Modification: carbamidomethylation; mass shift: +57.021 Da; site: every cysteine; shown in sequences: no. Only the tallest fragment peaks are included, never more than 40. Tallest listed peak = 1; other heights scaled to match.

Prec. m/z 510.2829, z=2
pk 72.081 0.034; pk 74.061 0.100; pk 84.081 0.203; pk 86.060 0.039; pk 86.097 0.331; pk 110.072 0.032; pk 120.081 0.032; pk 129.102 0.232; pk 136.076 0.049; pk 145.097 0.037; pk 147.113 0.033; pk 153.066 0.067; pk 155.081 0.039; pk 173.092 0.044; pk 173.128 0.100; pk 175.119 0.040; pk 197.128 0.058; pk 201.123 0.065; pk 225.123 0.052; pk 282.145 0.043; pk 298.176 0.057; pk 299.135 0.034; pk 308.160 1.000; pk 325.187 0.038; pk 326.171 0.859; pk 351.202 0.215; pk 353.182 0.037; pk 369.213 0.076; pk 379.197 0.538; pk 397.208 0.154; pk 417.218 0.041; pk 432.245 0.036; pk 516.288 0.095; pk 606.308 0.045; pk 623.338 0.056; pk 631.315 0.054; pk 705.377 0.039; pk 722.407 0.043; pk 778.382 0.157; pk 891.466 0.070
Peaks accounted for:
y1+ +K	147.113
y6+	778.382
y7+ +I	891.466
y1-H2O+	129.102
immonium K-NH3	84.081
immonium L/I	86.097
Shortlist:
* KIMQDKEK | 75%
Neutral mass: 1018.551 Da

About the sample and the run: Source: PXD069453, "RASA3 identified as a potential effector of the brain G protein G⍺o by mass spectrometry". The analysed material came from Mus musculus. The sample: material: whole brain lysate immunoprecipitate; treatment: anti-Gαo IP, GTPγS; dose: 100 µM nucleotide; extract: gel plug in-gel tryptic digest. Protein digestion was performed with trypsin. Recorded on Q Exactive Plus.